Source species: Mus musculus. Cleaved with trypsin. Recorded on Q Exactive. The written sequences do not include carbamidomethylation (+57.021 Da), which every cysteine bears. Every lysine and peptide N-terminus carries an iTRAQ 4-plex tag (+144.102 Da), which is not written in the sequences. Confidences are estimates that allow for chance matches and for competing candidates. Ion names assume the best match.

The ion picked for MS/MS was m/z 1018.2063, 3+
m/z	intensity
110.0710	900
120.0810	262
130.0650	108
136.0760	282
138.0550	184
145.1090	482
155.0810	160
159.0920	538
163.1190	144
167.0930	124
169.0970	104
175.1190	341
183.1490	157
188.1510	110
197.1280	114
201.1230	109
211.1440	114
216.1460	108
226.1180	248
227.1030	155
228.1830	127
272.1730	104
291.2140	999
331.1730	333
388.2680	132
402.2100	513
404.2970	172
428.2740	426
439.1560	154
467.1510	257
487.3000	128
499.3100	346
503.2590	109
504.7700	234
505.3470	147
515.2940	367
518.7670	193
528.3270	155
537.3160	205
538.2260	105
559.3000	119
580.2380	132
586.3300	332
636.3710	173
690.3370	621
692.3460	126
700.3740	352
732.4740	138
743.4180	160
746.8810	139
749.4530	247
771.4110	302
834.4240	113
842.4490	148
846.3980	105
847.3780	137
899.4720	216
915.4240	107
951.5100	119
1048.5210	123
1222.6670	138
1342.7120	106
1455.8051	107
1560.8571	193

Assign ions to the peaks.
y1 +K at 291.2140 | y2 +H at 428.2740 | y3 +A at 499.3100 | y4 +H at 636.3710 | y5 +L at 749.4530 | y7 +SD at 951.5100 | y10 +SAL at 1222.6670 | y14 at 1560.8571 | b1 +A at 216.1460 | b2 +D at 331.1730 | b3 +A at 402.2100 | b4 +L at 515.2940 | b5 +A at 586.3300 | b6 +N at 700.3740 | b7 +A at 771.4110 | b8 +A at 842.4490 | b9 +G at 899.4720 | b10++ +H at 518.7670 | b13++ +LDD at 690.3370 | b14++ +L at 746.8810 | a1 at 188.1510 | a4 at 487.3000 | a7 at 743.4180 | int(PG) at 155.0810 | int(LP-CO) at 183.1490 | int(LS) at 201.1230 | int(LP) at 211.1440 | int(PGA) at 226.1180 | imm. H at 110.0710 | cleaved tag at 145.1090

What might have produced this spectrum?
{"ADALANAAGHLDDLPGALSALSDLHAHK": "99%"}

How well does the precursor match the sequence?
With a calculated m/z of 1018.2067, the error comes to -0.3 ppm.